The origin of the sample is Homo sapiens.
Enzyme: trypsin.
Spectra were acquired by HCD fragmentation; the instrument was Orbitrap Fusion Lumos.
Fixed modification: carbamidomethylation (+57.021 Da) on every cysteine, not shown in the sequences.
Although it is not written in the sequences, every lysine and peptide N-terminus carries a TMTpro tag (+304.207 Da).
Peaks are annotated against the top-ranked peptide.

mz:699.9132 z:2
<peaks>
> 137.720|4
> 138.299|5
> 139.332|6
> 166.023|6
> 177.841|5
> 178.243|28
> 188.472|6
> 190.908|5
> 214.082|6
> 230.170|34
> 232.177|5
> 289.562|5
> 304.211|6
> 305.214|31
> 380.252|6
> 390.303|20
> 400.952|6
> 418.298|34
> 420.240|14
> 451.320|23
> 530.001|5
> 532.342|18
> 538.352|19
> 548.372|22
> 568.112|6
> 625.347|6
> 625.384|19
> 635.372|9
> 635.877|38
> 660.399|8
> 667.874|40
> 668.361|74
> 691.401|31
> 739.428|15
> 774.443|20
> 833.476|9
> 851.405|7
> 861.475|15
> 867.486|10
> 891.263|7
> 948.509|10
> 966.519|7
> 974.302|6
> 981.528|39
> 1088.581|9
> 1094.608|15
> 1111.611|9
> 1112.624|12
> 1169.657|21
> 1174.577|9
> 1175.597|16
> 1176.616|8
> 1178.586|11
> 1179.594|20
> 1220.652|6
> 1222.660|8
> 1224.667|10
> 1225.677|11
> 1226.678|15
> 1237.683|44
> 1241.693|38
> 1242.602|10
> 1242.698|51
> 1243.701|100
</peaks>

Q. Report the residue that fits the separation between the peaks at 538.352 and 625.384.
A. The distance between the peaks is 87.032, which fits the residue mass of serine (S), 87.032.

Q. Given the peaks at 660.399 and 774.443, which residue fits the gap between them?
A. Gap of 114.044 observed, consistent with residue mass 114.043 for asparagine (N).

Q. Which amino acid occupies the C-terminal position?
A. Lysine [K].

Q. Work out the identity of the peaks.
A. y1 +K (451.320) | y2 +S (538.352) | y3 +S (625.384) | y4 +N (739.428) | y5 +Q (867.486) | y6 +N (981.528) | b1 +I (418.298) | b2 +N (532.342) | b3 +Q (660.399) | b4 +N (774.443) | b5 +S (861.475) | b6 +S (948.509) | a1 (390.303) | a5 (833.476) | precursor-NH3(2+) (691.401) | whole tag (305.214)

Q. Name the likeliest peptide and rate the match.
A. INQNSSK (prob. 99%)

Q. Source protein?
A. tRNA (guanine(6)-N(2))-methyltransferase THUMP3 (THUMPD3, Q9BV44), residues 149 to 155.